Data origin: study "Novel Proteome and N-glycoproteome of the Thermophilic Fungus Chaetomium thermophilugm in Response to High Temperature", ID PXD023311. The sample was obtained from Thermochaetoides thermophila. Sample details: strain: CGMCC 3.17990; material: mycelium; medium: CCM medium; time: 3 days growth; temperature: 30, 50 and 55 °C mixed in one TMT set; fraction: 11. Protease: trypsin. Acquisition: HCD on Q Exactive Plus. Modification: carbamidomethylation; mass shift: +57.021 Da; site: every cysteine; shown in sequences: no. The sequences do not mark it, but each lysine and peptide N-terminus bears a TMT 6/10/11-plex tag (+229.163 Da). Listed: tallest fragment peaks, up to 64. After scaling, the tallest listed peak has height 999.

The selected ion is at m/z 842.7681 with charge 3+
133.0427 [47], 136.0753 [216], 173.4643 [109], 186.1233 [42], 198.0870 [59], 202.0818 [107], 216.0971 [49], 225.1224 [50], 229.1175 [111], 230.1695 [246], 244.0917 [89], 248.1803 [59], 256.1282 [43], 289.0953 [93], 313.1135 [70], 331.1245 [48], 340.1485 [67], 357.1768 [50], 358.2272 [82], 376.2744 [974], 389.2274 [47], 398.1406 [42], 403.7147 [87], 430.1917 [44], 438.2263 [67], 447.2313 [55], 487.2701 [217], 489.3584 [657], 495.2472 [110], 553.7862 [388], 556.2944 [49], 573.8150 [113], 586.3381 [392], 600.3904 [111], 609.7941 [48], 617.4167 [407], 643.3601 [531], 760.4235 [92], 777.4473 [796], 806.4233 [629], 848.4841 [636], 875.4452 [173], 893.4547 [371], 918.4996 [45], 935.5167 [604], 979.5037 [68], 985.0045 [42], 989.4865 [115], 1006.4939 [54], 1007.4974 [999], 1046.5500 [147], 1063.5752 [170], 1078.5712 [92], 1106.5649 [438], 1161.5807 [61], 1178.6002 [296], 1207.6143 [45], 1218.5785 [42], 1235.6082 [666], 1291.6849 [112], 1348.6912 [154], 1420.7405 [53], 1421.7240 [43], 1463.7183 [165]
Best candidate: QEVGYSNVELDQSACQLK 0.99
Modified residues: only the fixed ones; Intensity explained: 88%; Bonds covered: 17 of 17; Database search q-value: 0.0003; Source protein: 5'-nucleotidase-like protein (CTHT_0072030, G0SFT2); Species: Chaetomium thermophilum; Precursor neutral mass: 2525.282 Da
What each peak is:
mz,ion
133.0427,immonium C(cam)
136.0753,immonium Y
198.0870,int QS-H2O
202.0818,int SN
216.0971,int QS
229.1175,int EV
230.1695,whole tag
244.0917,int DQ
289.0953,int CQ
313.1135,int DQS-H2O
331.1245,int DQS
357.1768,int LDQ
358.2272,b1
376.2744,y1
389.2274,y4^2+
430.1917,int SNVE
487.2701,b2
489.3584,y2
586.3381,b3
600.3904,y3-NH3
617.4167,y3
643.3601,b4
760.4235,y4-NH3
777.4473,y4
806.4233,b5
848.4841,y5
875.4452,b6-H2O
893.4547,b6
935.5167,y6
979.5037,a7
989.4865,b7-H2O
1007.4974,b7
1046.5500,y7-NH3
1063.5752,y7
1078.5712,a8
1106.5649,b8
1161.5807,y8-NH3
1178.6002,y8
1207.6143,a9
1218.5785,b9-NH3
1235.6082,b9
1291.6849,y9
1348.6912,b10
1463.7183,b11